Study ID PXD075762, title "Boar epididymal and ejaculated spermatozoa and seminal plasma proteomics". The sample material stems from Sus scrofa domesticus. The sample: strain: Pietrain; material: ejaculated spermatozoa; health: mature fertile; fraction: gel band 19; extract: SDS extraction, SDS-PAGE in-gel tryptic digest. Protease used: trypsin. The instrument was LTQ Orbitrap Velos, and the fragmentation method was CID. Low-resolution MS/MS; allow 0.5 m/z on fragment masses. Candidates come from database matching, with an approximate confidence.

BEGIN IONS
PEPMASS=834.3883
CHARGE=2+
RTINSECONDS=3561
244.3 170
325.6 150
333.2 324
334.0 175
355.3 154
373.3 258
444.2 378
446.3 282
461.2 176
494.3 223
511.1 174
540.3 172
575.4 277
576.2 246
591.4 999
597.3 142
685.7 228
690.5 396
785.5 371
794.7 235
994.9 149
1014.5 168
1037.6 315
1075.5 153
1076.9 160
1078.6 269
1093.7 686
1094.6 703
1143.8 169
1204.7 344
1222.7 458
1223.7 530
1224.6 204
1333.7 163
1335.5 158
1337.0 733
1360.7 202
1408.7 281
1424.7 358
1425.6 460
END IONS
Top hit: M[+15.9949]GQLEGW[+31.9898]QVFAEPK
Certainty: 85%
Mods: oxidation on M1 and dioxidation on W7; Chemical formula: C74H110N18O24S; Theoretical neutral mass: 1666.7661 Da; Mass error: -2.4 ppm; Matched intensity: 39%; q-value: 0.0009; From protein: NADH dehydrogenase [ubiquinone] 1 alpha subcomplex subunit 11 (NDUFA11, A0A8D1UWC0); Protein positions: 127-140; Order taken from the database: M1-Q3, G6-Q8, P13-K14
What each peak is: [(244.3, "y2"), (333.2, "b3"), (355.3, "y3-H2O"), (373.3, "y3"), (444.2, "y4"), (446.3, "b4"), (575.4, "b5"), (591.4, "y5"), (690.5, "y6"), (1093.7, "y9"), (1222.7, "y10"), (1424.7, "b12")]